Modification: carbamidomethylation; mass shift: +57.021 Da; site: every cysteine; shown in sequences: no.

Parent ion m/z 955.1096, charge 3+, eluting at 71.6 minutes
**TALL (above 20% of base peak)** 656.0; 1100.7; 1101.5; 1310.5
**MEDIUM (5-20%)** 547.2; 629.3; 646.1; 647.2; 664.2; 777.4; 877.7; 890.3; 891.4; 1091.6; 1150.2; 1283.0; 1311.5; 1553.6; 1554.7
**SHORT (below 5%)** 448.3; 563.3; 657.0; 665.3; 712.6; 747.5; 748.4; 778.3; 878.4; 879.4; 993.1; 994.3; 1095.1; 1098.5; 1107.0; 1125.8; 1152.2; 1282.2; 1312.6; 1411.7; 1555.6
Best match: SFSNEVPFTTSGADIPDGYMALDFGPK, probability 0.90
PTMs: none | Theoretical neutral mass: 2862.3058 Da | Matched intensity: 66% | Bonds covered: 7 of 26 | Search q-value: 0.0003 | Species: Trypanosoma cruzi | Observed mass: 2862.307 Da | Order taken from the database: S1-E5, P7-I15, P16-D17, G18-L22, G25-K27
What each peak is: [(448.3, "y4"), (547.2, "b5-H2O"), (563.3, "y5"), (656.0, "y12++"), (664.2, "b6"), (665.3, "b6 isotope"), (777.4, "b15++"), (890.3, "b8-H2O"), (1091.6, "y21-H2O++"), (1098.5, "y10"), (1100.7, "y21++"), (1150.2, "y22++"), (1282.2, "b24++"), (1310.5, "y12"), (1311.5, "y12 isotope"), (1553.6, "b15"), (1554.7, "b15 isotope")]

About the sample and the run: Origin (species): Trypanosoma cruzi Dm28c. Proteolysis was carried out with trypsin. Data were collected on LTQ Orbitrap XL ETD. Fragment masses are of low resolution, good to about 0.5 m/z.